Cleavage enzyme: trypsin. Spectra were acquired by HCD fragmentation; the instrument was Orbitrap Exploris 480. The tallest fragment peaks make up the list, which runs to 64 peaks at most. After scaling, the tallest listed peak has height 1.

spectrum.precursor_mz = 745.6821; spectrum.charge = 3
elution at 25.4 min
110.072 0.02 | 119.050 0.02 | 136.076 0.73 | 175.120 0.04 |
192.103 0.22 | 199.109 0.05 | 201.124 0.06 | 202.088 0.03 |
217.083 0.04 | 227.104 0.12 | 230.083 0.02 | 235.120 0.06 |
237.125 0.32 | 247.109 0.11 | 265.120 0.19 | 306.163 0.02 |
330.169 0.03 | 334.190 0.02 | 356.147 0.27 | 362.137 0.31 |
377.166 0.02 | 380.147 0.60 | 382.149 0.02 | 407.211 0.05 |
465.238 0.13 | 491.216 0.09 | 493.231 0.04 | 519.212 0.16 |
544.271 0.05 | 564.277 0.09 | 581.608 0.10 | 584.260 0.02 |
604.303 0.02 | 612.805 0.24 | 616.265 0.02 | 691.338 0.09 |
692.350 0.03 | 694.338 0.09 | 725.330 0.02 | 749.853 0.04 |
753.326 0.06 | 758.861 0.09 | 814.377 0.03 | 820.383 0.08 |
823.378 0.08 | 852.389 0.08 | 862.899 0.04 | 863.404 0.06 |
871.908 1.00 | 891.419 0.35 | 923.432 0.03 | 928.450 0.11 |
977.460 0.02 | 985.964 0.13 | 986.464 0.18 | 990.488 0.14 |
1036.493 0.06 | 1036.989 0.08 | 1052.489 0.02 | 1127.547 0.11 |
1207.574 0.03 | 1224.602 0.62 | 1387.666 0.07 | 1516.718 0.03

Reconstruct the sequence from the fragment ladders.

The precursor at m/z 745.6821, charge 3+, has a neutral mass of 2234.024 Da.

y ions read from the C-terminal end; the starting point is water plus a proton (19.018):
y1 175.120: +156.102 = R
y2 306.163: +131.043 = M
y3 407.211: +101.048 = T
y4 544.271: +137.060 = H
y5 691.338: +147.067 = F
y6 820.383: +129.045 = E
y7 891.419: +71.036 = A
y8 990.488: +99.069 = V
y9 1127.547: +137.059 = H
y10 1224.602: +97.055 = P
y11 1387.666: +163.064 = Y
y12 1516.718: +129.052 = E
Subtracting the last y ion from MH+: 718.31 = an unresolved gap

From the N-terminus, the b series, with one proton (1.007) as its origin:
b2 265.120: +264.113 = possibly T + Y (order not shown)
b3 380.147: +115.027 = D
b4 493.231: +113.084 = L/I

Given the precursor mass, the b ion at 493.231 and the y ion at 1516.718 break bonds that are 226.09 apart: possibly E + P (order not shown)

So far the sequence reads {264.113}DL{226.09}EYPHVAEFHTMR, with masses in place of the unread parts. Read L as L or I.

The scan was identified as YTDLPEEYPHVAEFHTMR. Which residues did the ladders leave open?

YT accounts for the 264.113 gap (calc. 264.111).
PE accounts for the 226.09 gap (calc. 226.095).
Peptide mass: 2234.010 Da (calculated).

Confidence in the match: 99%
Assigned peaks:
871.908 → y14^2
136.076 → imm Y
1224.602 → y10
380.147 → b3
891.419 → y7
237.125 → a2
362.137 → b3-H2O
356.147 → int PEE
612.805 → y10^2
265.120 → b2
986.464 → y16^2 iso1
519.212 → int PEEY
990.488 → y8
465.238 → a4
985.964 → y16^2
227.104 → int PE
928.450 → y15^2
1127.547 → y9
247.109 → b2-H2O
694.338 → y11^2
564.277 → y9^2
691.338 → y5
758.861 → y12^2
1036.989 → y17^2 iso1
820.383 → y6
823.378 → y13^2
1387.666 → y11
235.120 → int PH
863.404 → y14-H2O^2 iso1
753.326 → int PEEYPH
1036.493 → y17^2
199.109 → int PE-CO
544.271 → y4
407.211 → y3
175.120 → y1
493.231 → b4
217.083 → int TD
862.899 → y14-H2O^2
749.853 → y12-H2O^2
330.169 → int TDL
814.377 → y13-H2O^2
1207.574 → y10-NH3
1516.718 → y12
977.460 → y16-NH3^2
616.265 → int PEEYP
110.072 → imm H
306.163 → y2
334.190 → int PHV